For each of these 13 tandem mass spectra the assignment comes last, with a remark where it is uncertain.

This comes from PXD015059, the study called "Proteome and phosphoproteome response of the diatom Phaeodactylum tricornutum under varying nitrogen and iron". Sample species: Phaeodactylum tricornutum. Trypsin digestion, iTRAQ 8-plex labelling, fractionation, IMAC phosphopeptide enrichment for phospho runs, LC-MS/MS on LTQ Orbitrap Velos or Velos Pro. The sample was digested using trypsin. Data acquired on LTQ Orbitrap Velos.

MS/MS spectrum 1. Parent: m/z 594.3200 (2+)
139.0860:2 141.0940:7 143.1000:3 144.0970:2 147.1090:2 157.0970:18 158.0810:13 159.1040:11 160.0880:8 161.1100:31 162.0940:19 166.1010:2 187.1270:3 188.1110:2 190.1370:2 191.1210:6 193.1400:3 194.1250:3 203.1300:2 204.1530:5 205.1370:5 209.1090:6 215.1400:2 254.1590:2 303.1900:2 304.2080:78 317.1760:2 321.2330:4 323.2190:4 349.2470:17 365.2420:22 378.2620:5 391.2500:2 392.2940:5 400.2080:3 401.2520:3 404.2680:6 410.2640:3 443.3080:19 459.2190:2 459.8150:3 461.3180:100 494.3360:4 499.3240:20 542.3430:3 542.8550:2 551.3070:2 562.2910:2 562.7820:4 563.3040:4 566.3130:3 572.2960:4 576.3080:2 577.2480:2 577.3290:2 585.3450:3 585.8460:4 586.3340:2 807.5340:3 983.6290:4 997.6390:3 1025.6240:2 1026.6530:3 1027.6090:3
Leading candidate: no confident match

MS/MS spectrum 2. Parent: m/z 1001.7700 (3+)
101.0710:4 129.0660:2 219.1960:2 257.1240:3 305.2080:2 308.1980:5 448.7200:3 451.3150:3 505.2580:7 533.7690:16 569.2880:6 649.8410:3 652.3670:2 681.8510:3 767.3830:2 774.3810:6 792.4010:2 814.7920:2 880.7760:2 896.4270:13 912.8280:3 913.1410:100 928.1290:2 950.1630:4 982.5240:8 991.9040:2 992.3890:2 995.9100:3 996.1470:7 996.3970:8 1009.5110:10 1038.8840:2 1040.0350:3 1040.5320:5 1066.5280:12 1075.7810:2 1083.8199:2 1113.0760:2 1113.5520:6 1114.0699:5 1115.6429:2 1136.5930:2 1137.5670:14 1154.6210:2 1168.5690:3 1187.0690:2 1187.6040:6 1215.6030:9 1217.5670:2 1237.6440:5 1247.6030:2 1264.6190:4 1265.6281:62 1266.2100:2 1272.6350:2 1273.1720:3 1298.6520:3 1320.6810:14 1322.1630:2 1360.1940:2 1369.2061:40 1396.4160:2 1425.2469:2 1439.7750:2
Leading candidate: none found

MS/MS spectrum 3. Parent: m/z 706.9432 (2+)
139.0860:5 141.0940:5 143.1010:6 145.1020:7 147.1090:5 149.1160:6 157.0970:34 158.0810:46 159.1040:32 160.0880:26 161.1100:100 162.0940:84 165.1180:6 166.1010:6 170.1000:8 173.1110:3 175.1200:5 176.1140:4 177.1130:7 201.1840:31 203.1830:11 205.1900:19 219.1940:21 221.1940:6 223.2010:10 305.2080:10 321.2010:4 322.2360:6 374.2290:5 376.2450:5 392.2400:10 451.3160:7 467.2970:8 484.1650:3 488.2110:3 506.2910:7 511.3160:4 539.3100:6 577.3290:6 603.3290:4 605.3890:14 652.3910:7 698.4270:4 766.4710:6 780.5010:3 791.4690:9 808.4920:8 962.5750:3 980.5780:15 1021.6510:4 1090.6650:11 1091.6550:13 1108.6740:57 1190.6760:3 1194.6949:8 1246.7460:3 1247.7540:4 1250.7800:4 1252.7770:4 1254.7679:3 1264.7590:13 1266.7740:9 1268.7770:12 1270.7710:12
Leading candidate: [+304.2054]-SFIRPGK[+304.2054], toss-up, 40%; alternatively other, toss-up, 60%
Peak labels: 605.39 (y3) | 392.24 (b1) | 791.47 (b4-NH3) | 808.49 (b4) | 451.32 (y1) | 652.39 (b3) | 539.31 (b2) | 698.43 (p-NH3++) | 511.32 (a2) | 1021.65 (y6) | 780.50 (a4) | 962.58 (b6)

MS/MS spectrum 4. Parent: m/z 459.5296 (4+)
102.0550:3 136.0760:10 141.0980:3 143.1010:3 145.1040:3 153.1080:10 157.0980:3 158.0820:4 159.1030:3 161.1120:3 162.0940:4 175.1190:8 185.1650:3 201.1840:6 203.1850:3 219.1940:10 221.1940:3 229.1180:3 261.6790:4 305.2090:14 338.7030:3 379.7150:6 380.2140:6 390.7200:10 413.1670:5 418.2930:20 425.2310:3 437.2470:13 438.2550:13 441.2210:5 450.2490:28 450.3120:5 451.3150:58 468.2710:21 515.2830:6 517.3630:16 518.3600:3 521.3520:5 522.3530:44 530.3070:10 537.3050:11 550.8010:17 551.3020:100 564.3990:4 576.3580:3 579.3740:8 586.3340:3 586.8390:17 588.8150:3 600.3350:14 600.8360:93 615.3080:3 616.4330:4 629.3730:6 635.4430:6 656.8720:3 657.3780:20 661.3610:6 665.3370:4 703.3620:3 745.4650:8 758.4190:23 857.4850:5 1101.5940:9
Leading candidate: [+304.2054]-IWRDPEVLAK[+304.2054], very likely, 95%
Error: -1.8 ppm
Backbone bonds with an ion: 6 of 9
Species: Phaeodactylum tricornutum
Peak labels: 551.30 (b6++) | 600.84 (b7++) | 451.32 (y1) | 522.35 (y2) | 657.38 (b8++) | 418.29 (b1) | 305.21 (tag ion) | 438.26 (b4++) | 1101.59 (b6) | 635.44 (y3) | 857.49 (b4-H2O) | 261.68 (y2++) | 229.12 (int. EV) | 102.06 (Imm-E)

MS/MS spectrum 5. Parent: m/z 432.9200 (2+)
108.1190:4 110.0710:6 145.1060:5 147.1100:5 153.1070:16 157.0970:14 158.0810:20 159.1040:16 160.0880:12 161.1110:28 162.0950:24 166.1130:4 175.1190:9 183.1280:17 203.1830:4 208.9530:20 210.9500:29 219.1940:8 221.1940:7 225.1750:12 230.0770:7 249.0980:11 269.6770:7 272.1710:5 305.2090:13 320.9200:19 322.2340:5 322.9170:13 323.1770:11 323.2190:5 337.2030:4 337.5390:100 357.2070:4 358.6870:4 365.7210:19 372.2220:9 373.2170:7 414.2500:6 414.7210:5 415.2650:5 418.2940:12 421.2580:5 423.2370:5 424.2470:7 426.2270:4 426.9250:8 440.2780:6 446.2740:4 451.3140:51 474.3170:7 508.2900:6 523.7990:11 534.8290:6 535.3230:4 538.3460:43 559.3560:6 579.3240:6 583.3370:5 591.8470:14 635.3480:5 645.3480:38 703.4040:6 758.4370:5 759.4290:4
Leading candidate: unassigned

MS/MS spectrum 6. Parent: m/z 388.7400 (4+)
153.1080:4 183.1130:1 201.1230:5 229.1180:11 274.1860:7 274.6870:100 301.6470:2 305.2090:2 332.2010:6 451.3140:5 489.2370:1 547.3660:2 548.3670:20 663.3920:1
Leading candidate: not identified

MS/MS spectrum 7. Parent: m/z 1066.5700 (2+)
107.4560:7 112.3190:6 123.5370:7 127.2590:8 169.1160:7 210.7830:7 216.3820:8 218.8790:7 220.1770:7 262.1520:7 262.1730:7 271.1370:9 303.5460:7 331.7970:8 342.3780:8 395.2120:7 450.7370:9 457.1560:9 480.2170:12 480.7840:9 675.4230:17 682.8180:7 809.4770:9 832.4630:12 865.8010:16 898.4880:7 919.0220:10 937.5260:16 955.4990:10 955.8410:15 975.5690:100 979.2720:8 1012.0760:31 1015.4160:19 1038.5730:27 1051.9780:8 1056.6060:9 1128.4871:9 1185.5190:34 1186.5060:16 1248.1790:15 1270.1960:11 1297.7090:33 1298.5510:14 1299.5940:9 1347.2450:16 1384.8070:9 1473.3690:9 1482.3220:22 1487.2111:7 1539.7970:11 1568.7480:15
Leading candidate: unidentified

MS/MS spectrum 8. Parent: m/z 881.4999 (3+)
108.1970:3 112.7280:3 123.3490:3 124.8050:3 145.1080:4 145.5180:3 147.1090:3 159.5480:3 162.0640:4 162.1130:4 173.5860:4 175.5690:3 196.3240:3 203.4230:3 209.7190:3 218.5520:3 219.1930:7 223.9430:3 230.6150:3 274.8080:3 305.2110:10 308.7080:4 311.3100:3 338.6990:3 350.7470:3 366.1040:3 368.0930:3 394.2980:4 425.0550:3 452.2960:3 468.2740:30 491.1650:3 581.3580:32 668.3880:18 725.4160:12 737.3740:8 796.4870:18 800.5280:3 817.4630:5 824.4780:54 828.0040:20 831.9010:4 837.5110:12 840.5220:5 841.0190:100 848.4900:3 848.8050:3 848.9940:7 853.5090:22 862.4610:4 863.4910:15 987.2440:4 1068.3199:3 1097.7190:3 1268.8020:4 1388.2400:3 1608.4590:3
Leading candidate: unknown

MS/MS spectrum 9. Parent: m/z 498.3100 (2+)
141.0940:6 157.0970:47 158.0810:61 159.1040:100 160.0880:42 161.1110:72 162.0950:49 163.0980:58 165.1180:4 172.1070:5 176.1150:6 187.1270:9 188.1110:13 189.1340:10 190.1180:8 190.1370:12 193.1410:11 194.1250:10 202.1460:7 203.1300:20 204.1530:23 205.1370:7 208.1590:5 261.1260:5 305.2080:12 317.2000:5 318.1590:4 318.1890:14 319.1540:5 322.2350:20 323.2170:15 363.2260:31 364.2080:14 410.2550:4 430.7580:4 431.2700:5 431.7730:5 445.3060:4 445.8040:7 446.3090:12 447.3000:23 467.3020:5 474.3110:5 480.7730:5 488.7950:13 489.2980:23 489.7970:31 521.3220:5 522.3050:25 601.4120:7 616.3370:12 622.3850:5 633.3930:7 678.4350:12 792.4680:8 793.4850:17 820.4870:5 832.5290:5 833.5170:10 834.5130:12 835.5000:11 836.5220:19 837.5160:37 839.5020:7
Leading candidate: unknown

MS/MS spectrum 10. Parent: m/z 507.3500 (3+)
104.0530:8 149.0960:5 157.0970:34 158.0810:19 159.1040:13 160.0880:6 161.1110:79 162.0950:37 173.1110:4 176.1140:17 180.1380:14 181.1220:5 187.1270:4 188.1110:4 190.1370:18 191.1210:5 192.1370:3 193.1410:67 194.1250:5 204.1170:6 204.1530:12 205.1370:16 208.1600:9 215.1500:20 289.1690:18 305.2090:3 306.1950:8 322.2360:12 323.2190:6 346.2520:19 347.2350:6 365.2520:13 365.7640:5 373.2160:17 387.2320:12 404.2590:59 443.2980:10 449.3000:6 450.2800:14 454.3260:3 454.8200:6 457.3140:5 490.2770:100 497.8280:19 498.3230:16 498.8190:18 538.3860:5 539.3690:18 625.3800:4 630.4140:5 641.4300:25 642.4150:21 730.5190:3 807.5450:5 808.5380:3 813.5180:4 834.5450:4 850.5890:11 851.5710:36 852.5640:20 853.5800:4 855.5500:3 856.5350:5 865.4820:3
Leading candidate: unassigned

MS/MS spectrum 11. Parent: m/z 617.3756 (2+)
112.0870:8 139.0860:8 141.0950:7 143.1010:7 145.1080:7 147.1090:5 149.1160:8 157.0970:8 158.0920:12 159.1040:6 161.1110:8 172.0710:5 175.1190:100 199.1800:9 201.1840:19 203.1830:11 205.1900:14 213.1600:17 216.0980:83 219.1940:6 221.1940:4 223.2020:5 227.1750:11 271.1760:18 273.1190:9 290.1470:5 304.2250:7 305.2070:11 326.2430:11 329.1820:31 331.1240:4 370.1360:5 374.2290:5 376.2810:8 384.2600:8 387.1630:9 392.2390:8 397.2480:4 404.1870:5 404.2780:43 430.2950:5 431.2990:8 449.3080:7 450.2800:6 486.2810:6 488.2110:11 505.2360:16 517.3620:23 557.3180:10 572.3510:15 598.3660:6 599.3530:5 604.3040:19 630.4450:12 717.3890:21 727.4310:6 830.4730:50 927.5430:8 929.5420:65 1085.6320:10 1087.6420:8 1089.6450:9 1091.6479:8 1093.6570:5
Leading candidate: [+304.2054]-VLIVTNDR, near certain, 99%
Error: -2.3 ppm
Backbone bonds with an ion: 7 of 7
Species: Phaeodactylum tricornutum
Peak labels: 175.12 (y1) | 830.47 (y7) | 404.28 (b1) | 517.36 (b2) | 717.39 (y6) | 604.30 (y5) | 505.24 (y4) | 158.09 (y1-NH3) | 630.45 (b3) | 326.24 (int. LIV) | 488.21 (y4-NH3) | 387.16 (y3-NH3) | 273.12 (y2-NH3) | 376.28 (a1) | 112.09 (Imm-R-NH3) | 404.19 (y3) | 290.15 (y2) | 331.12 (int. TND)

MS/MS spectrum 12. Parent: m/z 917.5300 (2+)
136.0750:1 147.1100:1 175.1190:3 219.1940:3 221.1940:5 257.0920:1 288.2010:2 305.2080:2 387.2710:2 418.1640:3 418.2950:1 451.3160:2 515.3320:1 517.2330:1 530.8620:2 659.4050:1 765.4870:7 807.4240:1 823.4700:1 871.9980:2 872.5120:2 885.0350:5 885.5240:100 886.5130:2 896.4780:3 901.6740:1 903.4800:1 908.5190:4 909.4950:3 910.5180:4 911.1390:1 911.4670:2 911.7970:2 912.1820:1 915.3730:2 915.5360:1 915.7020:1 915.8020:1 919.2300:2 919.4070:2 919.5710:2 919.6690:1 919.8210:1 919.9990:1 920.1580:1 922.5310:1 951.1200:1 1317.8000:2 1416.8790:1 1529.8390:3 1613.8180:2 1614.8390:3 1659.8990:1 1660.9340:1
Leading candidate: [+42.0106]-M[+15.9949]DIVQEK[+304.2054]LQVLR, very likely, 85%; alternatively other, long shot, 15%
Error: +6.4 ppm
Backbone bonds with an ion: 8 of 11
Species: Phaeodactylum tricornutum
Peak labels: 885.52 (p-CH4SO++) | 765.49 (y10++) | 908.52 (p-H2O++) | 1529.84 (b10-NH3) | 175.12 (y1) | 418.16 (b3) | 1317.80 (y8) | 530.86 (y6++) | 288.20 (y2) | 387.27 (y3) | 517.23 (b4) | 1416.88 (y9) | 659.41 (y8++) | 1659.90 (b11) | 515.33 (y4)

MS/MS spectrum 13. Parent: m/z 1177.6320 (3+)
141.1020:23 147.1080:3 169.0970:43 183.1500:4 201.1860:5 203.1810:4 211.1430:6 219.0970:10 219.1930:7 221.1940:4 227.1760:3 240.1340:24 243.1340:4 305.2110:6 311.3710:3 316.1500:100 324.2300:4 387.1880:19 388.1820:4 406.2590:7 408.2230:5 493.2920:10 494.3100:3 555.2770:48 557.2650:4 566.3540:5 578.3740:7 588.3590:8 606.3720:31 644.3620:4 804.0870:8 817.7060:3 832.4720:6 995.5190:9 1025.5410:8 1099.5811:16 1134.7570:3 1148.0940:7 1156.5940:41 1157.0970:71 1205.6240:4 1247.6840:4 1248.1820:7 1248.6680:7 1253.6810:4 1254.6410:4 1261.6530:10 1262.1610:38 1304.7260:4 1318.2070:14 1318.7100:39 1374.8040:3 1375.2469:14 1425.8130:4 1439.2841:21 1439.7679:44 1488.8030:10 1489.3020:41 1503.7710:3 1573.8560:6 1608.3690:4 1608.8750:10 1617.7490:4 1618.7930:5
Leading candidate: [+304.2054]-TSLPEYGSSIYDK[+304.2054]FDPIILEVPAAPAE, near certain, 99%
Error: +1.4 ppm
Backbone bonds with an ion: 13 of 26
Species: Phaeodactylum tricornutum
Peak labels: 316.15 (y3) | 1157.10 (b15++ 13C) | 555.28 (y6) | 169.10 (int. PA) | 1156.59 (b15++) | 1318.71 (b18++ 13C) | 606.37 (b3) | 240.13 (int. PAA) | 141.10 (int. PA-CO) | 1439.28 (b20++) | 387.19 (y4) | 1318.21 (b18++) | 1261.65 (b17++) | 1608.88 (b24++ 13C) | 1488.80 (b21++) | 219.10 (y2) | 493.29 (b2) | 588.36 (b3-H2O) | 1025.54 (b13++) | 406.26 (b1) | 578.37 (a3) | 1148.09 (b15-NH3++) | 305.21 (tag ion) | 832.47 (b5) | 211.14 (int. LP) | 566.35 (int. PIILE) | 408.22 (int. PAAPA) | 1608.37 (b24++) | 183.15 (int. LP-CO) | 243.13 (int. LE) | 324.23 (int. PII) | 227.18 (int. II)